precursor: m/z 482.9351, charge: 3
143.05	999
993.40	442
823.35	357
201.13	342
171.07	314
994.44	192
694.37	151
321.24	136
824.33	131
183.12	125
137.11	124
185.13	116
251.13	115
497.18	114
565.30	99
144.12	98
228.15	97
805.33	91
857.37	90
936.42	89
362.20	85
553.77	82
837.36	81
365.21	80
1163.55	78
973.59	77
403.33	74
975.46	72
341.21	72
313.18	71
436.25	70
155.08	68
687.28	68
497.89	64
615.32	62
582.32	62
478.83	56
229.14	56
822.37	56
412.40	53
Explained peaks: y1 = 155.08; y2 = 321.24; y4 = 565.30; y5 = 694.37; y6 = 823.35; y6²⁺ = 412.40; y7 = 936.42; y8 = 993.40; y8²⁺ = 497.18; y9²⁺ = 553.77; y10 = 1163.55; y10²⁺ = 582.32; b2 = 171.07; b4 = 341.21; y1-H2O = 137.11; y6-H2O = 805.33; y6-H2O²⁺ = 403.33; y8-H2O = 975.46; a2 = 143.05; y6 isotope = 824.33; y8 isotope = 994.44
Possible peptides: {"AVIGIGIEEEDR(+10.01)K(+8.01)": "very strong, 99%"}
Chemical formula: C49[13C]12H105N11[15N]6O22
Calculated monoisotopic mass: 1445.7845 Da
Matched intensity: 68%
Backbone bonds with an ion: 10 of 12
Species: Homo sapiens

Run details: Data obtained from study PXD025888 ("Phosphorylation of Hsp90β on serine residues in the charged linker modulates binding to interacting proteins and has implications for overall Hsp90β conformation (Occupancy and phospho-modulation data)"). Material from Homo sapiens was analysed. Measurements were performed with Orbitrap Fusion as the instrument. Fragment tolerance: 0.5 m/z.